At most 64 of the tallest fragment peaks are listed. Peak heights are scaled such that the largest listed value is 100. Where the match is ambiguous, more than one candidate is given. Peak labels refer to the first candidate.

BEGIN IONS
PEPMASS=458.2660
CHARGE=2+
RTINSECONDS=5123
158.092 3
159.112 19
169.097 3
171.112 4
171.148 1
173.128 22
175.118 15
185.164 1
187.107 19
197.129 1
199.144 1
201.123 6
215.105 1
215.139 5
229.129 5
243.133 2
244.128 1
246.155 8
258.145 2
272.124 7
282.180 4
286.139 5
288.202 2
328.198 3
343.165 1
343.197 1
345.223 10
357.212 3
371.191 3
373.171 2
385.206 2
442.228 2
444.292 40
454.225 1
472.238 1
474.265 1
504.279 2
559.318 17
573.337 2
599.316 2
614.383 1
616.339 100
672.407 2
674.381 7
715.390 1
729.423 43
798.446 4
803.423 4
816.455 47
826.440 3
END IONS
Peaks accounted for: y1-NH3 = 158.09, a2 = 159.11, b2-H2O = 169.10, int IG = 171.11, int VV-CO = 171.15, int SI-CO = 173.13, y1 = 175.12, b2 = 187.11, int VV = 199.14, int SI = 201.12, y2-NH3 = 229.13, y2 = 246.16, int SIG = 258.15, int GDV = 272.12, b3-H2O = 282.18, int IGD = 286.14, y3-NH3 = 328.20, y3 = 345.22, b4 = 357.21, int GDVV = 371.19, int SIGD = 373.17, int IGDV = 385.21, y4 = 444.29, b5-H2O = 454.23, b5 = 472.24, y5 = 559.32, y6-NH3 = 599.32, y6 = 616.34, y7 = 729.42, y8-H2O = 798.45, y8 = 816.46
Possible peptides:
1. VSIGDVVAR [secure, 99%]
Modified residues: none; Elemental formula: C39H70N12O13; Precursor error: -1.2 ppm; Bond coverage: 8 of 8; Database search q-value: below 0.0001; Source protein: DNA-directed RNA polymerase subunit beta' (rpoC, Q9HWC9); Neutral mass: 914.517 Da; Residues whose order the peaks leave open: none

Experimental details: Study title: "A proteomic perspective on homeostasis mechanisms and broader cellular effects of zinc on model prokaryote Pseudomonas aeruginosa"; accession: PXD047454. Organism(s): Pseudomonas aeruginosa PAO1. Cell pellets lysed in HEPES/SDS, benzonase, DTT/iodoacetamide, magnetic bead (SP3-like) clean-up, trypsin digestion; C18 nanoLC 240-min gradient on Q Exactive, DDA top10 and DIA 24 m/z windows. Experimental condition: material: cells; medium: M9 minimal medium; time: 16 h (mid-log phase). Protein digestion was performed with trypsin. The measurements were made on Q Exactive.